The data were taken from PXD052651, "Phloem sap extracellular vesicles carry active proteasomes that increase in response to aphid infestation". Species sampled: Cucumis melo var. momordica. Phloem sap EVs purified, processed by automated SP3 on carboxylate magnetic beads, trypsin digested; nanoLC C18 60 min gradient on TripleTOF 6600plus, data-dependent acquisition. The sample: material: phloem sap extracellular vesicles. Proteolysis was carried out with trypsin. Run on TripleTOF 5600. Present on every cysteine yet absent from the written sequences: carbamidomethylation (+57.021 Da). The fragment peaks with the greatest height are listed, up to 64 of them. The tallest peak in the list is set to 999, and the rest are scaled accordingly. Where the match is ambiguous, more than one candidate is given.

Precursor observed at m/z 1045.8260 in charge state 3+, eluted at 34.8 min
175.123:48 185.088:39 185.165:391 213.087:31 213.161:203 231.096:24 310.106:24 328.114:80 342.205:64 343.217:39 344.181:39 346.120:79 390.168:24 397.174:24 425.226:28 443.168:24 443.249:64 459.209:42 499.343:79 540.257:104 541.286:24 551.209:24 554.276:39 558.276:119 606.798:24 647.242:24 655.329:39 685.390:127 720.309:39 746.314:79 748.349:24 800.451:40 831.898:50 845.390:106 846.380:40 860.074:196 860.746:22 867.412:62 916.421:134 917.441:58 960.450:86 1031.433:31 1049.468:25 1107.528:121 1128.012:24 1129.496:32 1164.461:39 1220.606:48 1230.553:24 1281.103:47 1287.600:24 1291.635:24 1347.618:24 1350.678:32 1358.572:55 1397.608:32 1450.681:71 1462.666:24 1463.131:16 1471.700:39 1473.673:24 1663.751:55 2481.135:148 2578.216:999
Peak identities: a2 (185.17) | internal-DP (213.09) | b2 (213.16) | internal-ET (231.10) | b3 (342.21) | internal-IET (344.18) | internal-PEY (390.17) | b4 (443.25) | internal-IETD (459.21) | y4 (499.34) | b5-H2O (540.26) | y9²⁺ (554.28) | b5 (558.28) | b6 (655.33) | y6 (685.39) | internal-PPEYCV (746.31) | y14²⁺ (831.90) | y15²⁺ (867.41) | y8 (960.45) | y9 (1107.53) | y19²⁺ (1128.01) | y10 (1220.61) | y22-NH3²⁺ (1281.10) | y12 (1450.68) | b13 (1473.67) | y21 (2481.14) | y22 (2578.22)
Ranking:
1) VIETDPPEYCVVAPDTEIFCDGEPVKR: 0.99
Modifications: only the fixed ones
Elemental formula: C137H211N33O47S2
From protein: Cell division cycle protein 48-like protein (E5676_scaffold202G00210, A0A5A7VA04)
Location: 170-196
Protein's organism: Cucumis melo
Neutral mass: 3134.456 Da
Order not shown by the fragments: V1-I2, P7-E8, Y9-V12, P14-D15, T16-E17, C20-D21, G22-E23, P24-R27